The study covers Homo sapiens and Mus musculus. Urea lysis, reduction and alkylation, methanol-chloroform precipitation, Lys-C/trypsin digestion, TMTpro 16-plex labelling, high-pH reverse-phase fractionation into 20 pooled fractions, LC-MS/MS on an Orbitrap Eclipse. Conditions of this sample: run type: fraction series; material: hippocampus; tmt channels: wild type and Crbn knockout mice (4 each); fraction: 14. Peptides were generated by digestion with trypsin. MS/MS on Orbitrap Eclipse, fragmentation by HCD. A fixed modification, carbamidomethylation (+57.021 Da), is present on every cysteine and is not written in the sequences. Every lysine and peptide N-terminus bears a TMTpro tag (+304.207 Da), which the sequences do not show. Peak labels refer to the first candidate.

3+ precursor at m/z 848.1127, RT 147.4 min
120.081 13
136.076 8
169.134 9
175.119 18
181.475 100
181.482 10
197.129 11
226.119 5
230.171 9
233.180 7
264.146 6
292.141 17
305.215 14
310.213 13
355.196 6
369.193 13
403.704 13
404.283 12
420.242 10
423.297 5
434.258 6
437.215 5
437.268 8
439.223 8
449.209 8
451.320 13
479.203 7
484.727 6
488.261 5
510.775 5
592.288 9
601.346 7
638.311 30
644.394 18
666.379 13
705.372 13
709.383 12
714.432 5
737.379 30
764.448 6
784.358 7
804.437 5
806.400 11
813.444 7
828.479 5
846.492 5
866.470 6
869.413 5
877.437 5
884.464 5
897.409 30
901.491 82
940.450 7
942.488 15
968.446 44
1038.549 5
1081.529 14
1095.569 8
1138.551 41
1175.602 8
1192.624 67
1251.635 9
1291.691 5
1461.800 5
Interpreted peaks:
m/z 901.491: y8+
m/z 1192.624: y11+
m/z 968.446: b5+
m/z 1138.551: b7+
m/z 737.379: b3+
m/z 897.409: b4+
m/z 638.311: b2+
m/z 175.119: y1+
m/z 292.141: internal PGH
m/z 1081.529: b6+
m/z 305.215: cleaved tag
m/z 310.213: internal LVP
m/z 705.372: y6+
m/z 709.383: a3+
m/z 197.129: internal VP
m/z 420.242: b1+
m/z 1251.635: b8+
m/z 169.134: internal VP-CO
m/z 592.288: y5+
m/z 1095.569: y10+
m/z 1175.602: y11-NH3+
m/z 479.203: y4+
m/z 601.346: internal PGHPVL
m/z 940.450: a5+
m/z 1461.800: y14+
m/z 884.464: y8-NH3+
m/z 510.775: y9-H2O++
m/z 804.437: y7+
m/z 1291.691: y12+
m/z 1038.549: y9+
m/z 869.413: a4+
m/z 488.261: internal PGHPV
m/z 423.297: internal PVLL
Call: DW[+31.9898]VCALGLVPGHPVLLSGCR
Assignment confidence: 0.90
Theoretical neutral mass: 2541.3157 Da; Error: +0.2 ppm; Explained intensity: 61%; Protein match: Kinesin-like protein KIF21A (Kif21a, Q9QXL2); Protein positions: 1583-1602; Precursor neutral mass: 2541.316 Da